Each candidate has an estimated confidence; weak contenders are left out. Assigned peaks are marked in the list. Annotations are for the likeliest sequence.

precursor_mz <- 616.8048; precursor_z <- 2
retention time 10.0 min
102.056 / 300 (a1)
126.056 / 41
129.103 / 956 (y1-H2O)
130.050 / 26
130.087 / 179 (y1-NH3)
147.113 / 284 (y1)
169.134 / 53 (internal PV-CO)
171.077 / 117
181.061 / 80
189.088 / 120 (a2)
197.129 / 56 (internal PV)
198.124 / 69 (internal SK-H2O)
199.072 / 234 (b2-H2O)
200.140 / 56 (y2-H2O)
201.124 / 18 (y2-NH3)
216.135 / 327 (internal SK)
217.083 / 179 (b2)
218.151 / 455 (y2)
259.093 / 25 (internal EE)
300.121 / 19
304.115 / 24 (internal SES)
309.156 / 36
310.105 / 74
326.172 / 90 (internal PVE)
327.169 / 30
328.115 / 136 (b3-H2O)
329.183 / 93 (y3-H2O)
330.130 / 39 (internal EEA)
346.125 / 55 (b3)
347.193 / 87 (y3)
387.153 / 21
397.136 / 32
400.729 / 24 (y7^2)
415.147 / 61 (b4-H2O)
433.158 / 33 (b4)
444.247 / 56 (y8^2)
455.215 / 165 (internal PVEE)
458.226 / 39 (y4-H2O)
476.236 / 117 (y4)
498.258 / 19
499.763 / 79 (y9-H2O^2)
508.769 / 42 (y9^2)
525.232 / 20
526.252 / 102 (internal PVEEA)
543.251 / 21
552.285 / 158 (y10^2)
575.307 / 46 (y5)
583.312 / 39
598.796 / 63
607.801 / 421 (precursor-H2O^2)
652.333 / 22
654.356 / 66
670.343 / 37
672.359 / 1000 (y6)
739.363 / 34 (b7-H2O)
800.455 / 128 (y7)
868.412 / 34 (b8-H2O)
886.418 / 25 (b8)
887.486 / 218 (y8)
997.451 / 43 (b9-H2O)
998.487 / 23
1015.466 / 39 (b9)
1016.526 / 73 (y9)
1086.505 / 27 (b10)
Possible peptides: {"ESESKPVEEAK": "99%"}
Calculated monoisotopic mass: 1231.5932 Da
Explained intensity: 90%
Bond coverage: 10 of 10
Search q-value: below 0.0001
Stretches of unproven order: none

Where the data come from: This sample is of Fusarium graminearum origin. Stress granule-enriched fraction separated by SDS-PAGE; bands excised and trypsin digested; EASY-nLC-1000 with PepMap C18, 90 min gradient; Q Exactive, positive mode, data-dependent top-10 HCD. Sample details: extract: stress granule-enriched fraction. The proteins were cleaved with trypsin. Which instrument? Q Exactive.